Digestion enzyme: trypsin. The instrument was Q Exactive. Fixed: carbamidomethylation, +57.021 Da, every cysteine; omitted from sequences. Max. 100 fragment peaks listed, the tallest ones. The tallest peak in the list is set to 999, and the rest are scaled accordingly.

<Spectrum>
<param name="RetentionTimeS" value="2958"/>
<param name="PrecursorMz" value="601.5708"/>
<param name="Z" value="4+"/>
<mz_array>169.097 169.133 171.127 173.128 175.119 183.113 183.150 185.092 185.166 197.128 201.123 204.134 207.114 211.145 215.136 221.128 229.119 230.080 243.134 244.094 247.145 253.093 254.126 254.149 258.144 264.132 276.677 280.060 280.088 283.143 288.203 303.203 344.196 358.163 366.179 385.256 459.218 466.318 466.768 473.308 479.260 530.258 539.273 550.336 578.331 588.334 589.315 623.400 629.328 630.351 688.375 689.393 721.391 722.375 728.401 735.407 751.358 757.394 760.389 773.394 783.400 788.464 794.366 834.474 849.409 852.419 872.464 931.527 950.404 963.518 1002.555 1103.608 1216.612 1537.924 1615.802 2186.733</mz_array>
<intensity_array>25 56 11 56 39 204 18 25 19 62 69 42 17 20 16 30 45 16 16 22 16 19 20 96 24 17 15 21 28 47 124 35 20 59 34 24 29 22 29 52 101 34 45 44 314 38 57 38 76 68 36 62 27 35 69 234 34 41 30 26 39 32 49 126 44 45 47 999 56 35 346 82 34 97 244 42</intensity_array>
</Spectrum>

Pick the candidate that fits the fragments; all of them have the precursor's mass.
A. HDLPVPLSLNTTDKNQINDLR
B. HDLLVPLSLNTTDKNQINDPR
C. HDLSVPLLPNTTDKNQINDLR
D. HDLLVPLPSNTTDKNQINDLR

(D)
Count the b and y ions that match: 7 for A, 8 for B, 7 for C and 12 for D.

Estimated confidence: secure
Assignments: 175.119: y_1, 253.093: b_2, 288.203: y_2, 366.179: b_3, 459.218: int(TDKN), 479.260: b_4, 539.273: y_14³⁺, 550.336: a_5, 578.331: b_5, 630.351: y_5, 751.358: y_13-NH3²⁺, 757.394: b_14-H2O²⁺, 788.464: b_7, 872.464: y_7, 1216.612: y_10, 1615.802: y_14